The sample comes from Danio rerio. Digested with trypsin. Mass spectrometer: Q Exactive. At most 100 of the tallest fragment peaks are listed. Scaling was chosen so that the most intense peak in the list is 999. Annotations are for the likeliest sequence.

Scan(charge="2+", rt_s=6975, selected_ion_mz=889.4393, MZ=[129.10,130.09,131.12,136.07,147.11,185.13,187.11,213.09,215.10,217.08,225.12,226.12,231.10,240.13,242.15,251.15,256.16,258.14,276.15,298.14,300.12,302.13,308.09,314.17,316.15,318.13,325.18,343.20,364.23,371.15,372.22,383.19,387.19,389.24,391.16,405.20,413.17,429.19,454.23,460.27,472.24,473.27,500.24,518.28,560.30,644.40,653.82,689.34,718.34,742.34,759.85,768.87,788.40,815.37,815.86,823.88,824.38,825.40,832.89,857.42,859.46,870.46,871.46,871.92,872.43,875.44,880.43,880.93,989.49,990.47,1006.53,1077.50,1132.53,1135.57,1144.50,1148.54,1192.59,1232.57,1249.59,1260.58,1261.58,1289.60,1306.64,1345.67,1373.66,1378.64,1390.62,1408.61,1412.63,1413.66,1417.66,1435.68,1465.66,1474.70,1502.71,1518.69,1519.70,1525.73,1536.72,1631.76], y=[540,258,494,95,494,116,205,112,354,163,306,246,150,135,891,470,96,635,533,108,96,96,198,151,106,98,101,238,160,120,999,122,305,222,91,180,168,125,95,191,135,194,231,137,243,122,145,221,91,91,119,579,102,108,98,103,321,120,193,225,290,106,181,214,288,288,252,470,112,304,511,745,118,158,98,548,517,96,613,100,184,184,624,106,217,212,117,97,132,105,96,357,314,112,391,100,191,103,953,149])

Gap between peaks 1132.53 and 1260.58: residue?
A gap of 128.05 fits glutamine (Q), residue mass 128.06.

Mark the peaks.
[(147.11, "y1"), (276.15, "y2"), (405.20, "y3"), (518.28, "y4"), (859.46, "y7"), (1006.53, "y8"), (1135.57, "y9"), (1192.59, "y10"), (1306.64, "y11"), (653.82, "y11++"), (1435.68, "y12"), (718.34, "y12++"), (1536.72, "y13"), (768.87, "y13++"), (832.89, "y14++"), (242.15, "b2"), (343.20, "b3"), (472.24, "b4"), (1132.53, "b10"), (1260.58, "b11"), (1373.66, "b12"), (1502.71, "b13"), (1631.76, "b14"), (129.10, "y1-H2O"), (130.09, "y1-NH3"), (258.14, "y2-H2O"), (387.19, "y3-H2O"), (1289.60, "y11-NH3"), (1417.66, "y12-H2O"), (1519.70, "y13-NH3"), (823.88, "y14-H2O++"), (824.38, "y14-NH3++"), (225.12, "b2-NH3"), (325.18, "b3-H2O"), (454.23, "b4-H2O"), (880.43, "p-H2O++"), (880.93, "p-NH3++"), (213.09, "int. TE-H2O"), (231.10, "int. TE"), (391.16, "int. GEFG"), (500.24, "int. QLEE")]

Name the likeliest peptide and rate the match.
  LQTENGEFGRQLEEK [99%]

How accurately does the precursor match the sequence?
The m/z calculates to 889.4394, so the error is -0.1 ppm.